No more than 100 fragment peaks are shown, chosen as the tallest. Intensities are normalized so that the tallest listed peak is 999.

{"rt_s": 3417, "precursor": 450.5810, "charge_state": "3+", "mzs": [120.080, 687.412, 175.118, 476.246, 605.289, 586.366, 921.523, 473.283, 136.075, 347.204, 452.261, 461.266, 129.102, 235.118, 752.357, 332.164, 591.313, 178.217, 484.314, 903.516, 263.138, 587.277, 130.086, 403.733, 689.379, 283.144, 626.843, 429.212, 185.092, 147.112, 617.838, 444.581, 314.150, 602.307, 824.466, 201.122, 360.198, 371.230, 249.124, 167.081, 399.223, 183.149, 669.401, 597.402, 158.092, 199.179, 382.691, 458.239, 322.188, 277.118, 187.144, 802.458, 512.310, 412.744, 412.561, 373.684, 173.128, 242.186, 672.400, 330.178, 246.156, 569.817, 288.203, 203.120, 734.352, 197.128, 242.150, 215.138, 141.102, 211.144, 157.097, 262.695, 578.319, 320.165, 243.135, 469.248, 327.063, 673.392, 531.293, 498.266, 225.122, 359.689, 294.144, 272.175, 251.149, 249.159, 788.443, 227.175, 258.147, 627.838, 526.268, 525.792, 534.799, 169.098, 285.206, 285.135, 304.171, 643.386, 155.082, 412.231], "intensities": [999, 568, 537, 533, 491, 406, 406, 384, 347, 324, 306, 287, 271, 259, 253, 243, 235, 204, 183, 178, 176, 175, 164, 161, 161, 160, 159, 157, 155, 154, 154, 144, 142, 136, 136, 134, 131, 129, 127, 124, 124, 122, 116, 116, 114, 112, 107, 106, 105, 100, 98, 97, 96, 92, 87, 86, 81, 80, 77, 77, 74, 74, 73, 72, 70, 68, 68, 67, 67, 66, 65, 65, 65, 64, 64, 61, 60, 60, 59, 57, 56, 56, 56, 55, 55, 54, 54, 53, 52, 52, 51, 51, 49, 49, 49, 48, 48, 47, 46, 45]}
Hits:
1) PPSFPHTILQGR | 0.99
Mods: none
Formula: C62H96N18O16
Calculated monoisotopic mass: 1348.7252 Da
Precursor error: -3.0 ppm
Share of listed intensity explained: 49%
Bond coverage: 10 of 11
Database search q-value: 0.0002
Species: Homo sapiens
Order not shown by the fragments: Q10-G11
What each peak is: y1 at 175.118, y3 at 360.198, y4 at 473.283, y5 at 586.366, y6 at 687.412, y7 at 824.466, y7²⁺ at 412.744, y8 at 921.523, y8²⁺ at 461.266, y9²⁺ at 534.799, y10²⁺ at 578.319, y11²⁺ at 626.843, b4 at 429.212, b5 at 526.268, b6²⁺ at 332.164, b7²⁺ at 382.691, y1-NH3 at 158.092, y6-H2O at 669.401, y7-H2O²⁺ at 403.733, y8-H2O at 903.516, y8-H2O²⁺ at 452.261, y9-H2O²⁺ at 525.792, y11-H2O²⁺ at 617.838, b7-H2O²⁺ at 373.684, prec-H2O³⁺ at 444.581, internal PS-CO at 157.097, internal PS-H2O at 167.081, internal PS at 185.092, internal TI-CO at 187.144, internal TI-H2O at 197.128, internal IL-CO at 199.179, internal TI at 215.138, internal IL at 227.175, internal PH at 235.118, internal LQ at 242.150, immonium F at 120.080

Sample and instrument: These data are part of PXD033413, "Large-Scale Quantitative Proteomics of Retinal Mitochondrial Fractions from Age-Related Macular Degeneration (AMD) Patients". Material from Homo sapiens was analysed. Sample details: material: retinal pigment epithelium, organelle-enriched fraction; clinical group: no AMD (Minnesota Grading System stage 1). The proteins underwent trypsin digestion. Source instrument: Orbitrap Fusion Lumos.